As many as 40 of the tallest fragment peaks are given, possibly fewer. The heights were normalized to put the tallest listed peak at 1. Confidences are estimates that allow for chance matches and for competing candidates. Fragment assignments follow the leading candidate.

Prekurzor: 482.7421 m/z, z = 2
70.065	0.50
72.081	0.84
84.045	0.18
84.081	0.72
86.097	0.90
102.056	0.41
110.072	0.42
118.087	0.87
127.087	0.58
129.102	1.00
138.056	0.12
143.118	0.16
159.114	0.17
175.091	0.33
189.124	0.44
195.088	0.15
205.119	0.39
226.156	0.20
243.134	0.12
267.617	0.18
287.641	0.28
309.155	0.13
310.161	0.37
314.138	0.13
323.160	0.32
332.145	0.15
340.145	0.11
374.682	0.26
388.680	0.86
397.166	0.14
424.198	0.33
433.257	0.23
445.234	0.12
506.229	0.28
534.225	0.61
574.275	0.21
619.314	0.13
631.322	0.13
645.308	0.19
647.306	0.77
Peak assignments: {"72.081": "Imm-V", "84.045": "Imm-E-H2O", "86.097": "Imm-L/I", "102.056": "Imm-E", "110.072": "Imm-H", "118.087": "y1", "175.091": "a2", "189.124": "y2", "195.088": "int HG", "243.134": "int LE", "267.617": "b5++", "332.145": "int HGH", "340.145": "b3", "388.680": "b7++", "397.166": "b4", "424.198": "b8++", "445.234": "int HGHL", "506.229": "a5", "534.225": "b5", "619.314": "a6", "647.306": "b6"}
Putative peptide: AMHGHLEAV - 90%
Modifications: none
Molecular formula: C41H65N13O12S
Precursor error: +10.4 ppm
Matched intensity: 58%
Source protein: Ankyrin repeat domain-containing protein 16 (ANKRD16, Q6P6B7)
Position in protein: 179-187
Species: Homo sapiens
Order not shown by the fragments: A1-H3

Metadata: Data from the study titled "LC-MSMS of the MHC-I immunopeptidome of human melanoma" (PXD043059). The specimen is from Homo sapiens. Take into account that no protease digestion was applied to these peptides. Analysis was carried out on orbitrap.